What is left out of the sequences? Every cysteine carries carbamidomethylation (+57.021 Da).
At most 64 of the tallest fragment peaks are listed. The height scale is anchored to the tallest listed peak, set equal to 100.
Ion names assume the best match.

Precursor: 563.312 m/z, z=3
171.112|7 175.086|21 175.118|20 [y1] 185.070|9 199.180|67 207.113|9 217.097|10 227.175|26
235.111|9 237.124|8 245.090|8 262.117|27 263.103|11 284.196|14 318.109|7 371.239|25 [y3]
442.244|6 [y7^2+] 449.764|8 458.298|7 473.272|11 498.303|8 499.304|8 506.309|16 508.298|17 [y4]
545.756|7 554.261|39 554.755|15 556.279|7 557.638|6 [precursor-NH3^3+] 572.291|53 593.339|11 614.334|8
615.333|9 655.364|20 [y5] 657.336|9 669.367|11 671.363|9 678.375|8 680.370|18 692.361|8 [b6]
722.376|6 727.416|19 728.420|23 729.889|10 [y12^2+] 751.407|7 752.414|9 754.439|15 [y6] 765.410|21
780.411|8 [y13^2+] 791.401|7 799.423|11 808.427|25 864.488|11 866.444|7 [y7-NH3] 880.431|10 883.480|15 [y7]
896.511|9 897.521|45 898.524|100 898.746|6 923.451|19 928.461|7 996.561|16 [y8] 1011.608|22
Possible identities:
1. KTYGEILEVFHPVR (prob. 0.90)
Mods: none
Elemental formula: C79H122N20O21
Calculated monoisotopic mass: 1686.9093 Da
Intensity explained: 17%
Bond coverage: 9 of 13
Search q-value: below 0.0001
From protein: NADH dehydrogenase [ubiquinone] 1 subunit C2 (Ndufc2, G3I5D2)
Taxon: Cricetulus griseus
Neutral mass: 1686.914 Da
Order taken from the database: Y3-I6, P12-V13

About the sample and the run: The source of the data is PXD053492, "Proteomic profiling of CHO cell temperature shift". Sample source (organism): Cricetulus griseus. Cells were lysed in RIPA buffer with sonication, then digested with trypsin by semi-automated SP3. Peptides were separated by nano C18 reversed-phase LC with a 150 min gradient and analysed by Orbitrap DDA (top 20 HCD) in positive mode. Recorded for this sample: strain: CHO-K1 (monoclonal antibody producing); material: cells; medium: SFM-II; treatment: temperature shift to 31 °C. Peptides were produced with trypsin as the protease. The mass spectrometer used was Orbitrap Eclipse, with HCD as the fragmentation method.